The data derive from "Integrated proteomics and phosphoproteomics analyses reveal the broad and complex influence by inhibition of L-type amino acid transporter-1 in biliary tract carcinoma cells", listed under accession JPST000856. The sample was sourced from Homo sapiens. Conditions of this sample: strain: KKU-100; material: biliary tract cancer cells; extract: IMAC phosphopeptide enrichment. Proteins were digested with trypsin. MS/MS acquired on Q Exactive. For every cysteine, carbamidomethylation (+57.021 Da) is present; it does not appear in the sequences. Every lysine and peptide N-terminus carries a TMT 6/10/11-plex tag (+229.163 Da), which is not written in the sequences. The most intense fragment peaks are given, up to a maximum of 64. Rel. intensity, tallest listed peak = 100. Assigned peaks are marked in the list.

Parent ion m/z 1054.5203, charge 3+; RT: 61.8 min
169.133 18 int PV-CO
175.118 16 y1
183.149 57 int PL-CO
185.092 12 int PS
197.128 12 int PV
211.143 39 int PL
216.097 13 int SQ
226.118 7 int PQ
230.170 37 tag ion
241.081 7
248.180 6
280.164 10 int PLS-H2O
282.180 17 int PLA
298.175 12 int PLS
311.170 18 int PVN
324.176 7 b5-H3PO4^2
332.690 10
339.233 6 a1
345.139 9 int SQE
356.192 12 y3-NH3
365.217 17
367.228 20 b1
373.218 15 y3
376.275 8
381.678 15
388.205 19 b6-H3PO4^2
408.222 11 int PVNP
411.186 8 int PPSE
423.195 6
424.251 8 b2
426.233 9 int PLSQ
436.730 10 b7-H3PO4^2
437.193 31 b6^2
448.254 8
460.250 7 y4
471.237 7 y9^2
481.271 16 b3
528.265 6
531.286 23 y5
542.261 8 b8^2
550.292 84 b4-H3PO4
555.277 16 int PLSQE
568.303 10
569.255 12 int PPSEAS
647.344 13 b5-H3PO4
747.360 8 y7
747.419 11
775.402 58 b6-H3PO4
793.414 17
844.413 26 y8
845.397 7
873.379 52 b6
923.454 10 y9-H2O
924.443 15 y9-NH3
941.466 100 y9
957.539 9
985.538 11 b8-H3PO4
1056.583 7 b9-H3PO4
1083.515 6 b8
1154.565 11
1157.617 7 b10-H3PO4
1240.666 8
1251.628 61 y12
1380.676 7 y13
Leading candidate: HGGS(+79.97)PQPLATTPLSQEPVNPPSEASPTR
Assignment confidence: high, 99%
Next best: none close
PTMs: phosphorylation on S4
Formula: C130[13C]4H215N37[15N]O48P
Calculated monoisotopic mass: 3160.5393 Da
Precursor error: -0.1 ppm
Matched intensity: 86%
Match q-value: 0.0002
Organism: Homo sapiens
Measured neutral mass: 3160.539 Da
Order not shown by the fragments: S4-Q6, P7-L8, A9-Q15, P17-N19, S22-E23, P26-T27